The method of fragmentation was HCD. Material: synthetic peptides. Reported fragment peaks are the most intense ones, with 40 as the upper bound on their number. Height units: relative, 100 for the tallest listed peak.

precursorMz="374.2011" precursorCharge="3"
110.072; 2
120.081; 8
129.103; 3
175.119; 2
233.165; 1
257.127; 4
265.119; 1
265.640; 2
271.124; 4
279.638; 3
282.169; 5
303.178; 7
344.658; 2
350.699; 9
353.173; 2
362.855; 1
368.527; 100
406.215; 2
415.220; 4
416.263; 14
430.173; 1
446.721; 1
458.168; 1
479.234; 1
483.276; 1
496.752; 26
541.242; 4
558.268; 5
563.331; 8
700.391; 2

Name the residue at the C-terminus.
Arginine [R].

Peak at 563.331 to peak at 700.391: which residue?
Between the peaks lies a gap of 137.060, matching histidine (H), for which the residue mass is 137.059.

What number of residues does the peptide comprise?
Number of residues: 8.

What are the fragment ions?
- y1 +R, 175.119
- y2 +Q, 303.178
- y3 +L, 416.263
- y4 +F, 563.331
- y4^2, 282.169
- y5 +H, 700.391
- y5^2, 350.699
- y6^2 +E, 415.220
- y7^2 +Y, 496.752
- b4, 558.268
- b4^2, 279.638
- b5^2 +F, 353.173
- y6-18^2, 406.215
- b4-17, 541.242
- b4-17^2, 271.124
- b5-17^2, 344.658
- precursor-17^3, 368.527
- int. YEH, 430.173
- imm. H, 110.072
- imm. F, 120.081

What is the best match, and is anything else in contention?
KYEHFLQR (99%)

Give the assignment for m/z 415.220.
What appears at m/z 415.220 is y6^2, namely the last 6 residues (EHFLQR), charge 2+.

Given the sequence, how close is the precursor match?
Theoretical m/z = 374.2015, thus error = -0.9 ppm.